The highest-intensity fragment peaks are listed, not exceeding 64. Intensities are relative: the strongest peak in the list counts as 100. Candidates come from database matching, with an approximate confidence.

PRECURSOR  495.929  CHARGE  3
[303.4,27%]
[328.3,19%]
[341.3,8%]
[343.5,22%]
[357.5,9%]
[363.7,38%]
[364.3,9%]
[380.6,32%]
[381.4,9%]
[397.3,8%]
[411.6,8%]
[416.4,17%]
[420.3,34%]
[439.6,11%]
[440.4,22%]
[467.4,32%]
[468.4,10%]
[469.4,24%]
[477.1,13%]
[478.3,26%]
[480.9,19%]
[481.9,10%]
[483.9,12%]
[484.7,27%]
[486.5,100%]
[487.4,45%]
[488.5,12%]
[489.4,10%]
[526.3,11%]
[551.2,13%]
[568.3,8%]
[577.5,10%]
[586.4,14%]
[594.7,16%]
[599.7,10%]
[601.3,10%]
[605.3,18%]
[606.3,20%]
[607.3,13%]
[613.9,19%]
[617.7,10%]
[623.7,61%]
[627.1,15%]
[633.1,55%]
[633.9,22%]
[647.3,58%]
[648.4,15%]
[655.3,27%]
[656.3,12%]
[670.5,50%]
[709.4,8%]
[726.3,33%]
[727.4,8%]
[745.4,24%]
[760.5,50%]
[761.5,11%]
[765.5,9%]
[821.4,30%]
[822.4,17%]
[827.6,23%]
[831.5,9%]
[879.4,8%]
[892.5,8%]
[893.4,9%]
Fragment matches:
y5	647.3
y6 +I	760.5
y6^2+	380.6
y7 +A	831.5
y7^2+	416.4
y8^2+ +E	480.9
y10^2+ +PN	586.4
b5	526.3
b6 +E	655.3
b6^2+	328.3
b7 +A	726.3
b7^2+	363.7
b8^2+ +I	420.3
b9^2+ +N	477.1
b11^2+ +C[Carbamidomethyl]L	613.9
b12^2+ +L	670.5
y5 isotope	648.4
b6 isotope	656.3
b7 isotope	727.4
y6 isotope	761.5
Matches: {"KADPNEAINC[Carbamidomethyl]LLK": "confident"}
Intensity explained: 36%
Bonds covered: 8 of 12
From protein: Alpha-soluble NSF attachment protein (CGI_10011129, K1P541)
Residues: 93-105
Precursor neutral mass: 1484.765 Da
Order taken from the database: K1-D3, P4-N5, C10-L11

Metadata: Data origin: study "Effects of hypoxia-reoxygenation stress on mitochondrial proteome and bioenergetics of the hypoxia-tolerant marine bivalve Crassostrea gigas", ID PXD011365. This sample is of Magallana gigas origin. Cleaved with trypsin. Fragments were measured at unit resolution, so match them within 0.5 m/z.